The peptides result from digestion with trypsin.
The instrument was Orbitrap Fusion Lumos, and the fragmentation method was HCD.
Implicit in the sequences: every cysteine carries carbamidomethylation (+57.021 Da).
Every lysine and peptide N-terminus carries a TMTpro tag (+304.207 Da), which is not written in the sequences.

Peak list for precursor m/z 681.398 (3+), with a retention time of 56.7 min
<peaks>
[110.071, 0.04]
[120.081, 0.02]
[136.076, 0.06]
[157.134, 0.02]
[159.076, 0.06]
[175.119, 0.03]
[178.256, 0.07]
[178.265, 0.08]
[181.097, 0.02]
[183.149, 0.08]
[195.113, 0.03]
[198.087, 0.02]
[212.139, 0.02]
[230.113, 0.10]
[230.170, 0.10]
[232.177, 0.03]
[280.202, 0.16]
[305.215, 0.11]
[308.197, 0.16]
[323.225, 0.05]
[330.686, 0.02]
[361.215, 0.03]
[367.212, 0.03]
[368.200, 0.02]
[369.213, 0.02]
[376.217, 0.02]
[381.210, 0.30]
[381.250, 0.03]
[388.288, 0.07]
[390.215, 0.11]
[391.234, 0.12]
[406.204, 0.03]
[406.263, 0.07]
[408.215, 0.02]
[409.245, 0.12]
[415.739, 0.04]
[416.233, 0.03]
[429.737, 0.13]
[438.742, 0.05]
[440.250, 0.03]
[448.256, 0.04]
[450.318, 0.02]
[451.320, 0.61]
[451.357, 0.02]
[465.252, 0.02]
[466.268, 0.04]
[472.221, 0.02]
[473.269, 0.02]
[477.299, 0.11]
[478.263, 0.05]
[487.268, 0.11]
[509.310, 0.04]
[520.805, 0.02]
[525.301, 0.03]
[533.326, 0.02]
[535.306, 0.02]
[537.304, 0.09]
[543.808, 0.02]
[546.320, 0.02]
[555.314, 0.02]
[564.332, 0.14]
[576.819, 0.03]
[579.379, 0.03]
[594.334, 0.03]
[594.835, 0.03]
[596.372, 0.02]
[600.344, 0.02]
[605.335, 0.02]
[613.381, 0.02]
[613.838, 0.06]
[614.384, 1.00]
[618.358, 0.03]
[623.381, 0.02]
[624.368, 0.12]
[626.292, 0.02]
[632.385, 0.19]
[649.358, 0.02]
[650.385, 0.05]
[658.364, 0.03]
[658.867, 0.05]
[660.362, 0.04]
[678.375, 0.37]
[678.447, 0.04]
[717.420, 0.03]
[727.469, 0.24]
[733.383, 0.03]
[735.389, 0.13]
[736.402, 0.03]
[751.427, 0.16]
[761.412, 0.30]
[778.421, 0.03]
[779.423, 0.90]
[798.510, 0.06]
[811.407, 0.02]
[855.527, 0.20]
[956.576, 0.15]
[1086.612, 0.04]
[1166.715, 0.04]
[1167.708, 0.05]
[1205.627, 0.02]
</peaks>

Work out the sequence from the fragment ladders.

Precursor at m/z 681.398 and 3+, hence neutral mass 2041.172 Da.

With water plus a proton (19.018) as the starting point, the y ladder from the C-terminus reads:
y1 451.320: +432.302 = K(+304.21)
y2 614.384: +163.064 = Y
y3 727.469: +113.085 = L/I
y4 798.510: +71.041 = A
y5 855.527: +57.017 = G
y6 956.576: +101.049 = T
y8 1166.715: +210.139 = possibly L/I + P (order not shown)
From: last y ion; to: whole peptide (MH+); difference: 875.46 = an open gap

b series read N-terminus first; origin at a proton (1.007):
b1 406.263: +405.256 = T with the terminal +304.21
b2 477.299: +71.036 = A
b3 564.332: +87.033 = S
b4 678.375: +114.043 = N
b5 779.423: +101.048 = T
b(n) 1086.612: +307.189 = an open gap

The complement of y 1166.715 lies 97.05 from b 779.423: P

Sequence with mass gaps: TASNTP[210.139 Da]TGALYK. Read L as L or I.

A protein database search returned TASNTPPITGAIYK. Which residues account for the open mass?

- PI: calculated 210.137, observed 210.139
Whole peptide: calculated 2041.170 Da, measured 2041.172.

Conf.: 99%
Peak identities:
- y2, 614.384
- b5, 779.423
- y1, 451.320
- b4, 678.375
- b5-H2O, 761.412
- y3, 727.469
- y5, 855.527
- y9++, 632.385
- PPI internal, 308.197
- a5, 751.427
- y6, 956.576
- b3, 564.332
- TPPI internal, 409.245
- b2, 477.299
- cleaved tag, 305.215
- TGA internal, 230.113
- PPITGA internal, 537.304
- b1, 406.263
- y4, 798.510
- AS internal, 159.076
- Y immonium, 136.076
- a4, 650.385
- PPITG internal, 466.268
- y8, 1166.715
- b4-H2O, 660.362
- b8, 1086.612
- PP internal, 195.113
- PITGA internal, 440.250
- y2-H2O, 596.372
- y9-H2O++, 623.381
- b3-H2O, 546.320
- PITG internal, 369.213